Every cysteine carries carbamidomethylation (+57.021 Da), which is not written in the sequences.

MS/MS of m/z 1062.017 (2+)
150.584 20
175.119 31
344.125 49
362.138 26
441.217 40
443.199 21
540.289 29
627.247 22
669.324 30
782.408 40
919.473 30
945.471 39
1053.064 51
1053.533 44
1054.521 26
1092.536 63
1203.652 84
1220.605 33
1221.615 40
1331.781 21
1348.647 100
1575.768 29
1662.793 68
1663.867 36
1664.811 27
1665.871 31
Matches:
1. EMTVSNIQQFYLEVHER, confident
Formula: C93H143N25O30S
Calculated monoisotopic mass: 2122.0153 Da
Share of listed intensity explained: 65%
Bond coverage: 12 of 16
Source protein: DEAD-box ATP-dependent RNA helicase CshA (cshA, A0ABM5M4I0)
Neutral mass: 2122.019 Da
Order taken from the database: E1-T3, N6-I7, H15-E16
Fragment annotation: y1 at 175.119 | b3-H2O at 344.125 | b3 at 362.138 | y3 at 441.217 | b4-H2O at 443.199 | y4 at 540.289 | y5 at 669.324 | y6 at 782.408 | y7 at 945.471 | y8 at 1092.536 | y9 at 1220.605 | y9 isotope at 1221.615 | y10 at 1348.647 | y12 at 1575.768 | y13 at 1662.793 | b14-H2O at 1664.811

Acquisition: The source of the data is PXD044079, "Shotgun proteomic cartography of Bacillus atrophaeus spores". The biological material was derived from Bacillus atrophaeus ATCC 9372. Experimental condition: strain: ATCC 9372; material: spores; extract: SDS-PAGE single band, trypsin digest. The peptides come from proteins digested with trypsin. MS/MS acquired on Q Exactive HF.